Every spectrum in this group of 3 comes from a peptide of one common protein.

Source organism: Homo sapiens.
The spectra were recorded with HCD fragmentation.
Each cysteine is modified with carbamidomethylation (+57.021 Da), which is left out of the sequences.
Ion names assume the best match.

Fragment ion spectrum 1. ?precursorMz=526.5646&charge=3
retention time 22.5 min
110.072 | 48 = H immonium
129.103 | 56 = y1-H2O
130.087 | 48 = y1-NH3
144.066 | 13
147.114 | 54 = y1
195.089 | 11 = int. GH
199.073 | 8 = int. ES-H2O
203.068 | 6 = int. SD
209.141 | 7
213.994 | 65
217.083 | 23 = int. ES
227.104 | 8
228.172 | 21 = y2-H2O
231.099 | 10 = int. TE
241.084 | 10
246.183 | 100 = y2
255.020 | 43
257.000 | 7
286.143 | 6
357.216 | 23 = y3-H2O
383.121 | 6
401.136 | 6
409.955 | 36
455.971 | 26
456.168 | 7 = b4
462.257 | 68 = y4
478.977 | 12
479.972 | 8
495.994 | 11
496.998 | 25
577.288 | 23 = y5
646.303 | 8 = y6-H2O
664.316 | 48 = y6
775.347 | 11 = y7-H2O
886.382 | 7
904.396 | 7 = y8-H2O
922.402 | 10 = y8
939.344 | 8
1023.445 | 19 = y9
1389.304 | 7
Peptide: M(+15.99)NGHVTEESDSEVK
Confidence: 99%
Alternatives: nothing close

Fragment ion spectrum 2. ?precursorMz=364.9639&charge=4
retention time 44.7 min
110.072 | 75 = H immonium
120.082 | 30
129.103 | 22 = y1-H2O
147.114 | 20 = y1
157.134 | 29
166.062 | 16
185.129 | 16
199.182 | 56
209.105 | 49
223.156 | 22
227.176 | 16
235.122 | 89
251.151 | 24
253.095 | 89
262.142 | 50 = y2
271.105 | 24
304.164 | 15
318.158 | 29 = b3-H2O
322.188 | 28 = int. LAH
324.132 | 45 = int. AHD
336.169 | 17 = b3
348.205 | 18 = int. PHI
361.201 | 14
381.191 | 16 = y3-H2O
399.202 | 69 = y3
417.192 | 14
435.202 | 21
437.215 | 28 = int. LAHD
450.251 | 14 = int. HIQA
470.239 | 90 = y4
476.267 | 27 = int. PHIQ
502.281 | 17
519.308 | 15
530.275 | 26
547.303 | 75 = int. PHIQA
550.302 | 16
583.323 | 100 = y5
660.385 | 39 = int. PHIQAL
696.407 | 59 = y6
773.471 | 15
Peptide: TPHIQALLLAHDK
Confidence: 99%
Alternatives: nothing close

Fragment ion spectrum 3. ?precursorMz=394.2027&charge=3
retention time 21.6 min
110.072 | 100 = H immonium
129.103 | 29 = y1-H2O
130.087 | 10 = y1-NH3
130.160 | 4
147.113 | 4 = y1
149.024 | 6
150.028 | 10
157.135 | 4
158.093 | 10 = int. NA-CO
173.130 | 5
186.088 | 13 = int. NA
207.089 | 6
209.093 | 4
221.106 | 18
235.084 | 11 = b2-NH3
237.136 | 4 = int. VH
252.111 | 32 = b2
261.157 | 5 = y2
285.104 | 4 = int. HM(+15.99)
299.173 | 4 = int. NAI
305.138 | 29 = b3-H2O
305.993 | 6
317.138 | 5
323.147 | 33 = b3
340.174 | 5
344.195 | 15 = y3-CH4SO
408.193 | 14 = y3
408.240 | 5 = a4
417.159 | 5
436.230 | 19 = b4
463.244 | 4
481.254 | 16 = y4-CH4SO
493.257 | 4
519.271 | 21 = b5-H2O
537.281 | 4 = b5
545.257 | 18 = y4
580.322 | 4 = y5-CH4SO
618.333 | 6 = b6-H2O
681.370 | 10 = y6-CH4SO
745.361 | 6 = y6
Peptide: HNAITVHM(+15.99)NK
Confidence: 99%
Alternatives: nothing close

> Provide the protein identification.
Protein PALS1 (PALS1, Q8N3R9).

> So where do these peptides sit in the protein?
MNGHVTEESDSEVK (6-19), HNAITVHMNK (166-175), TPHIQALLLAHDK (214-226).

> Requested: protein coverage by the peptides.
Of the 675 residues in the protein, the peptides cover 37, or 5%.